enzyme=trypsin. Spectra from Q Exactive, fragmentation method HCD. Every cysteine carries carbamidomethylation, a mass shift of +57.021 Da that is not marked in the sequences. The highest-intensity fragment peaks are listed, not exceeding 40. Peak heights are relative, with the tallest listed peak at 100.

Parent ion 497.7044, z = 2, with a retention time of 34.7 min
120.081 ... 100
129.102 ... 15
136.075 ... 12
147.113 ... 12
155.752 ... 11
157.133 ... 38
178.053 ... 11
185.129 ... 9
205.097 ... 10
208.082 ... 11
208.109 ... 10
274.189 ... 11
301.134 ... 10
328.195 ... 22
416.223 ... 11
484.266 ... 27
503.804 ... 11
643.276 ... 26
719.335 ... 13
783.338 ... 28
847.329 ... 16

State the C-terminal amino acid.
It is lysine (K).

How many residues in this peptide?
Number of residues: 8.

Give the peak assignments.
147.113: y1+ +K, 643.276: y5+, 847.329: y7+ +GM[Oxidation], 205.097: b2+ +FG, 129.102: y1-H2O+, 783.338: y7-CH4SO+, 120.081: immonium F

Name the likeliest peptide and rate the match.
FGM[Oxidation]FDM[Oxidation]SK 0.99

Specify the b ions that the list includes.
b2.

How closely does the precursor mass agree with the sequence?
The expected m/z is 497.7041, making the error +0.7 ppm.

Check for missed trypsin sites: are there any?
No site was missed.